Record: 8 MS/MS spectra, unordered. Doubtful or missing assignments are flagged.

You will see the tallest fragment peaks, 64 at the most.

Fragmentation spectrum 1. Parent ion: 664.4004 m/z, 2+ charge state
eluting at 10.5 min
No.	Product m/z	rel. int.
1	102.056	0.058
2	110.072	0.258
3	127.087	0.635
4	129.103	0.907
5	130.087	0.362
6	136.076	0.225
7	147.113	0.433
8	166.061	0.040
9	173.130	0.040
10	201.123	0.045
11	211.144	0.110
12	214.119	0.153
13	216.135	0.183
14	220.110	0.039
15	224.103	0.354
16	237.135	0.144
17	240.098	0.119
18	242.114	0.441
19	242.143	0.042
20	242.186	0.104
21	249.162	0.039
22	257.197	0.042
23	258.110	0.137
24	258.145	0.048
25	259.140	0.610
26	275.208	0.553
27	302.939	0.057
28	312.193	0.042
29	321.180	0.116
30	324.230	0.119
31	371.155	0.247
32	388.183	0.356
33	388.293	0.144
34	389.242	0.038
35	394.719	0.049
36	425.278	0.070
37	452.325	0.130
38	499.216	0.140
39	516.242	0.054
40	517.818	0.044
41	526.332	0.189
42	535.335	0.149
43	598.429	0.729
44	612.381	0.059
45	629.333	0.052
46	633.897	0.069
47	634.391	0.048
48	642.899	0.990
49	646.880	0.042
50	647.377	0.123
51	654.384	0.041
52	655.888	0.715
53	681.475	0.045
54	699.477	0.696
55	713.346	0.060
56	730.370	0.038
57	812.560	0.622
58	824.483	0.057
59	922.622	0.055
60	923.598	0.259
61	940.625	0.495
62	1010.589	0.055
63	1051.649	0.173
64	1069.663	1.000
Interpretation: (carb)-SKEQLTPLIKK
How sure: high, 98%
Precursor neutral mass: 1326.786 Da; Residues whose order the peaks leave open: S1-K2, P7-L8
Peak annotations:
- 1069.663: y9
- 129.103: y1-H2O
- 598.429: y5
- 655.888: parent-NH3++
- 699.477: y6
- 812.560: y7
- 259.140: b2
- 275.208: y2
- 940.625: y8
- 242.114: b2-NH3
- 147.113: y1
- 130.087: y1-NH3
- 388.183: b3
- 923.598: y8-NH3
- 371.155: b3-NH3
- 526.332: y9-H2O++
- 1051.649: y9-H2O
- 535.335: y9++
- 388.293: y3
- 499.216: b4-NH3
- 258.110: int EQ
- 452.325: int PLIK
- 240.098: int EQ-H2O
- 324.230: int PLI
- 211.144: int PL
- 242.186: int IK
- 425.278: int LTPL
- 713.346: b6-NH3
- 102.056: Imm-E
- 516.242: b4
- 258.145: int KE
- 257.197: y2-H2O
- 312.193: int LTP
- 730.370: b6

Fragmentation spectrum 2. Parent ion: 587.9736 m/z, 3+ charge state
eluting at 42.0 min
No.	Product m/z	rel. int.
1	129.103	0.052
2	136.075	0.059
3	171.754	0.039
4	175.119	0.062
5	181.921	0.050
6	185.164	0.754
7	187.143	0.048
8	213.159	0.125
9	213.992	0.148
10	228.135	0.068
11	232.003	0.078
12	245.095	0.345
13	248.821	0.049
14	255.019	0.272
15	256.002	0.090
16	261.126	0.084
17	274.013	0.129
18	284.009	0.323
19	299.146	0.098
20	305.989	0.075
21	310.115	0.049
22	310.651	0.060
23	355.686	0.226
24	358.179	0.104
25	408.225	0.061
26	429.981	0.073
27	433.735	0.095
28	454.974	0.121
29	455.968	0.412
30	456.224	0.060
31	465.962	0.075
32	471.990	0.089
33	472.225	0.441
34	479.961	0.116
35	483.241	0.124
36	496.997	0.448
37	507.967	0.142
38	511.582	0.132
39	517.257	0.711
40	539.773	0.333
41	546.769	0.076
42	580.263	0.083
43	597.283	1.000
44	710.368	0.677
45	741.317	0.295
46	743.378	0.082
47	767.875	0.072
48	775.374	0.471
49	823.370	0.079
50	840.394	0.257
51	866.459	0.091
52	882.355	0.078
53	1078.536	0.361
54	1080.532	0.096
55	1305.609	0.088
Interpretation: IVPM(ox)LNPDGVINGNHR
How sure: fairly high, 90%
Precursor neutral mass: 1760.899 Da; Residues whose order the peaks leave open: I1-V2, P3-N6, P7-D8, G9-V10, G13-H15
Peak annotations:
- 597.283: y5
- 185.164: a2
- 517.257: y14+++
- 710.368: y6
- 775.374: y14++
- 1078.536: y10
- 245.095: int PM(ox)
- 539.773: y10++
- 355.686: y6++
- 213.159: b2
- 483.241: y4
- 358.179: int PM(ox)L
- 299.146: y5++
- 433.735: y8++
- 866.459: y8
- 261.126: int M(ox)L
- 580.263: y5-NH3
- 743.378: y14-CH4SO++
- 228.135: int LN
- 175.119: y1

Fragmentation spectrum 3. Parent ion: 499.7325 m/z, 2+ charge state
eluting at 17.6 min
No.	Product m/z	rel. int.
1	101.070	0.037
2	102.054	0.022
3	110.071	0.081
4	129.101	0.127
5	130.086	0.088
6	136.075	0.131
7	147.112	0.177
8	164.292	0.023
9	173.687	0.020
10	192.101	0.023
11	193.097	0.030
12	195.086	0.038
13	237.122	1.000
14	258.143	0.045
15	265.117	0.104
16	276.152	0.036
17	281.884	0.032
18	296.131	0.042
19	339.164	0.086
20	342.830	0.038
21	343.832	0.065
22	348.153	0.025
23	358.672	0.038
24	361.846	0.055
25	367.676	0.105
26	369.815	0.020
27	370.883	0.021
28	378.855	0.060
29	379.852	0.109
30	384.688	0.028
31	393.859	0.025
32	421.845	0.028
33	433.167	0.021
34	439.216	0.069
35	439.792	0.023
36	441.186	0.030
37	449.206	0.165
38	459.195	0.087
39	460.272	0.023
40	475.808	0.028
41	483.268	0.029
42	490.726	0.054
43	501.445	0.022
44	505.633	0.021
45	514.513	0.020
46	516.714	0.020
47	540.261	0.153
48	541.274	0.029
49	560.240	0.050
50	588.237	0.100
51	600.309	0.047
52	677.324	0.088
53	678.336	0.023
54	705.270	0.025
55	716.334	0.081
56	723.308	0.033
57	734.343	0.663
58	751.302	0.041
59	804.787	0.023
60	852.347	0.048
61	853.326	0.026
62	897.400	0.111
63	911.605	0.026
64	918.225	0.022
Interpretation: TYGHTYEK
How sure: high, 99%
Precursor neutral mass: 997.450 Da; Residues whose order the peaks leave open: none
Peak annotations:
- 237.122: a2
- 734.343: y6
- 147.112: y1
- 449.206: y7++
- 540.261: y4
- 136.075: Imm-Y
- 129.101: y1-H2O
- 897.400: y7
- 367.676: y6++
- 265.117: b2
- 130.086: y1-NH3
- 677.324: y5
- 459.195: b4
- 339.164: y5++
- 716.334: y6-H2O
- 110.071: Imm-H
- 439.216: y3
- 490.726: parent-H2O++
- 560.240: b5
- 852.347: b7
- 258.143: y2-H2O
- 296.131: int GHT
- 195.086: int GH
- 358.672: y6-H2O++
- 276.152: y2
- 723.308: b6
- 441.186: b4-H2O
- 102.054: Imm-E

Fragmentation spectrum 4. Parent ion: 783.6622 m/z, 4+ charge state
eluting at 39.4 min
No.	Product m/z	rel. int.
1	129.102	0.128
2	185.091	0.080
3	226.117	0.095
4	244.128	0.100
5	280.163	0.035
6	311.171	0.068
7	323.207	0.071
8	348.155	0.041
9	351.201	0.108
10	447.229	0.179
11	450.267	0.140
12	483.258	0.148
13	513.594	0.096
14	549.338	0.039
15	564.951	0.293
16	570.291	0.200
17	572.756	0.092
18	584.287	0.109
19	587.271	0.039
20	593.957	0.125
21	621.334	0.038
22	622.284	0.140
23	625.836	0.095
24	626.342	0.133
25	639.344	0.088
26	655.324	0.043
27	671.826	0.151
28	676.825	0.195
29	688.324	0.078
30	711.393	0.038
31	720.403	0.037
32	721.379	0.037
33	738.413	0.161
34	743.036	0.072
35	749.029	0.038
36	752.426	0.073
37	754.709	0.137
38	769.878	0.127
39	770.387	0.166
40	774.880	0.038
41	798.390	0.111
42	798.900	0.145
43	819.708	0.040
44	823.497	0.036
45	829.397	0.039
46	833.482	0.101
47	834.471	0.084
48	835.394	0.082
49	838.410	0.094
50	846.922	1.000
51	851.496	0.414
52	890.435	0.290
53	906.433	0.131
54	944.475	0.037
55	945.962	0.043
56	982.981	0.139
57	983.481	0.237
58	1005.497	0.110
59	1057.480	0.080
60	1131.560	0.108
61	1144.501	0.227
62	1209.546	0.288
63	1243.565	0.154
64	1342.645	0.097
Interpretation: LVNTLNTIPSLGQSPGPVVVSNNSSAHGSQR via the M+1 peak
How sure: fairly high, 90%
Precursor neutral mass: 3130.620 Da (M+1 peak); Residues whose order the peaks leave open: L1-I8, P9-L11, G12-Q13, P17-V18, G28-R31
Peak annotations:
- 846.922: y17++
- 851.496: b8-H2O
- 564.951: y17+++
- 890.435: y18++
- 983.481: y20++ isotope
- 1144.501: y11
- 447.229: y4
- 770.387: y15++ isotope
- 738.413: b7-H2O
- 1243.565: y12
- 671.826: y13++
- 450.267: int PGPVV
- 622.284: y12++
- 982.981: y20++
- 754.709: y23+++
- 769.878: y15++
- 593.957: y18+++
- 798.390: y16++
- 584.287: y5
- 1131.560: y23++
- 351.201: int PGPV
- 1342.645: y13
- 513.594: y15+++
- 838.410: y17-NH3++
- 572.756: y11++
- 1057.480: y10
- 185.091: int PS
- 945.962: y19-NH3++
- 655.324: y6
- 549.338: int PGPVVV
- 829.397: y8

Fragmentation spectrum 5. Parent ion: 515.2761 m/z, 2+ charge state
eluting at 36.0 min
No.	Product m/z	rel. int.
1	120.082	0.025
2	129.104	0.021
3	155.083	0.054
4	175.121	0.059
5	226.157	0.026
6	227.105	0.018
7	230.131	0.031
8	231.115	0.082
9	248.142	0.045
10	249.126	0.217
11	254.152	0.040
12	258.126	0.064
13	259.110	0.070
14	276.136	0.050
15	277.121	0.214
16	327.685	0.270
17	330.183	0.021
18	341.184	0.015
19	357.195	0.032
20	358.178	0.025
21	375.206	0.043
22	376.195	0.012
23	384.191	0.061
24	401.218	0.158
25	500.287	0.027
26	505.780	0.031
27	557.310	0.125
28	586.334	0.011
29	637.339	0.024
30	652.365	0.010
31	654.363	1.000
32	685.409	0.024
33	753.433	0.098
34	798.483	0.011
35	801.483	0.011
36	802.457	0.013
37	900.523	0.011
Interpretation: Q(deam)FVPGVPER
How sure: fairly high, 95%
Precursor neutral mass: 1028.538 Da; Residues whose order the peaks leave open: Q1-F2, P7-E8
Peak annotations:
- 654.363: y6
- 327.685: y6++
- 249.126: a2
- 277.121: b2
- 401.218: y3
- 557.310: y5
- 753.433: y7
- 259.110: b2-H2O
- 384.191: y3-NH3
- 175.121: y1
- 155.083: int PG
- 254.152: int VPG
- 500.287: y4
- 358.178: b3-H2O
- 120.082: Imm-F
- 637.339: y6-NH3
- 227.105: int PE
- 376.195: b3

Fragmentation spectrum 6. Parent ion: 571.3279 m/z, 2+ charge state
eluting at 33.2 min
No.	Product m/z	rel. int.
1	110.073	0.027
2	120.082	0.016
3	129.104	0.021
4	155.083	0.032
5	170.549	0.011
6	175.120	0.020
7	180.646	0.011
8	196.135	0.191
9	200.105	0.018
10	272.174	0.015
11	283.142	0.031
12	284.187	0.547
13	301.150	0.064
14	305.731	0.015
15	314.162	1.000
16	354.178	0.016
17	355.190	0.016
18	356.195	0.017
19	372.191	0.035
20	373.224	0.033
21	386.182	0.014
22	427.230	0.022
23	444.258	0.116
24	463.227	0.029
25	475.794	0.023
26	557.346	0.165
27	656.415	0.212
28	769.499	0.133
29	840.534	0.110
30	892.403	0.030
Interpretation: ATQALVLAPTR via the M+1 peak
How sure: fairly high, 90%
Precursor neutral mass: 1140.641 Da (M+1 peak); Residues whose order the peaks leave open: A1-Q3, P9-T10
Peak annotations:
- 656.415: y6
- 557.346: y5
- 769.499: y7
- 444.258: y4
- 840.534: y8
- 301.150: b3
- 372.191: b4
- 373.224: y3
- 155.083: b2-H2O
- 283.142: b3-H2O
- 475.794: y9-H2O++
- 427.230: y4-NH3
- 175.120: y1
- 356.195: y3-NH3
- 354.178: b4-H2O

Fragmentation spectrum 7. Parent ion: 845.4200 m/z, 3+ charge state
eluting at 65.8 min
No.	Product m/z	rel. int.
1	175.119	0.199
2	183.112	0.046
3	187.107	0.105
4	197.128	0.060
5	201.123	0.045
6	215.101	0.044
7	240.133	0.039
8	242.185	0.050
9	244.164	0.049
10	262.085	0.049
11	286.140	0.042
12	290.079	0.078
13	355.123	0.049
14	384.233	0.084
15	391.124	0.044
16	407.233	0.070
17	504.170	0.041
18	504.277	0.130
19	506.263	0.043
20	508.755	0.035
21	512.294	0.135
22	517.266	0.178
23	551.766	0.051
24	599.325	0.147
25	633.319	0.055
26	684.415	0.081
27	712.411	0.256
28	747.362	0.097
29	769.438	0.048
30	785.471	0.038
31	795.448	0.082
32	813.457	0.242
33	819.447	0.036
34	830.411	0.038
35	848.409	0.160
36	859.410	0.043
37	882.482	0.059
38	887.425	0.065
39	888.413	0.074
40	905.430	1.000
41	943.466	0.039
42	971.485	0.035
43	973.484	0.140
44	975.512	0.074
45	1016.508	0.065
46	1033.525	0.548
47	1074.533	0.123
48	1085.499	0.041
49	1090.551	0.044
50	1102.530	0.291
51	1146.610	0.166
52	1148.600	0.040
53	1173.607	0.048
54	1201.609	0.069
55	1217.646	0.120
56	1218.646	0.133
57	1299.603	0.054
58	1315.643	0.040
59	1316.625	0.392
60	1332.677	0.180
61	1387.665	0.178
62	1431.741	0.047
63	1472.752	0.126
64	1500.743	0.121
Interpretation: RQVQSLTC(cam)EVDALKGTNESLER via the M+1 peak
How sure: fairly high, 90%
Precursor neutral mass: 2533.238 Da (M+1 peak); Residues whose order the peaks leave open: R1-V3, S19-E21
Peak annotations:
- 905.430: y8
- 1033.525: y9
- 1316.625: b11
- 1102.530: b9
- 712.411: b6
- 813.457: b7
- 175.119: y1
- 1332.677: y12
- 517.266: y9++
- 1387.665: b12
- 1146.610: y10
- 848.409: y7
- 599.325: b5
- 973.484: b8
- 512.294: b4
- 1218.646: y11 isotope
- 504.277: y4
- 1472.752: a13
- 1074.533: a9
- 1500.743: b13
- 1217.646: y11
- 187.107: int VD-CO
- 747.362: y6
- 384.233: b3
- 795.448: b7-H2O
- 684.415: a6
- 290.079: int C(cam)E
- 407.233: b7++
- 1201.609: b10
- 887.425: y8-H2O
- 1016.508: y9-NH3
- 633.319: y5
- 1299.603: b11-NH3
- 551.766: b9++
- 242.185: int LK
- 262.085: int TC(cam)
- 1173.607: a10
- 1431.741: y13
- 183.112: int SL-H2O
- 201.123: int SL
- 215.101: int VD
- 286.140: int VDA
- 1085.499: b9-NH3
- 1315.643: y12-NH3
- 508.755: y9-NH3++

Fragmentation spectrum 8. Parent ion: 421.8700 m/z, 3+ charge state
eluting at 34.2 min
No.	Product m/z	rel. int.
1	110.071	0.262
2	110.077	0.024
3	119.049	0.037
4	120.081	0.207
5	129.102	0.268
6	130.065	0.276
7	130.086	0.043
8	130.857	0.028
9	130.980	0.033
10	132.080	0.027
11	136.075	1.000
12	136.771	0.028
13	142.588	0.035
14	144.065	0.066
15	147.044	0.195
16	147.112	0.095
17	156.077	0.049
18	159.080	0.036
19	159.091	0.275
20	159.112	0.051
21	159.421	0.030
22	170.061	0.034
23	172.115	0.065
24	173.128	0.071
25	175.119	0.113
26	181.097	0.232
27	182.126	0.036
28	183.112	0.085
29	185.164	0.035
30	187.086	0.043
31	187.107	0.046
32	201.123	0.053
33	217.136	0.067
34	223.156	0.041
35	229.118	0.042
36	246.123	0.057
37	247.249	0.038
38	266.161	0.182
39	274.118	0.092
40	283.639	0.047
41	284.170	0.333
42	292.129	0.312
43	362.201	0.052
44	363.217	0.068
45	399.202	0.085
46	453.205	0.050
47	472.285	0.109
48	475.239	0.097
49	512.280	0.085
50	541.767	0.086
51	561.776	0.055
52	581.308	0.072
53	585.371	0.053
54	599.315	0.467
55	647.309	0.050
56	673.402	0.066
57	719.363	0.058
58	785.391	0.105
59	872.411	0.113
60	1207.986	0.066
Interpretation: YQ(deam)VSWSLDHK
How sure: medium, 80%
Competing matches: YQVSWSLDHK via the M+1 peak - very low, 20%
A deamidated peptide is hard to tell from a heavier isotope of the unmodified one.
Precursor neutral mass: 1262.588 Da
Peak annotations (first sequence):
- 136.075: Imm-Y
- 599.315: y5
- 284.170: y2
- 159.091: Imm-W
- 129.102: y1-H2O
- 110.071: Imm-H
- 266.161: y2-H2O
- 872.411: y7
- 785.391: y6
- 147.112: y1
- 274.118: int SW
- 541.767: y9-H2O++
- 512.280: y4
- 183.112: int SL-H2O
- 399.202: y3
- 581.308: y5-H2O
- 173.128: int SL-CO
- 246.123: int SW-CO
- 201.123: int SL
- 159.112: int VS-CO
- 453.205: int SLDH
- 187.107: int VS
- 130.086: y1-NH3
- 229.118: int Q(deam)V
- 142.588: y2++

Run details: Material from Homo sapiens was analysed. Protease used: trypsin. Fragmentation by HCD.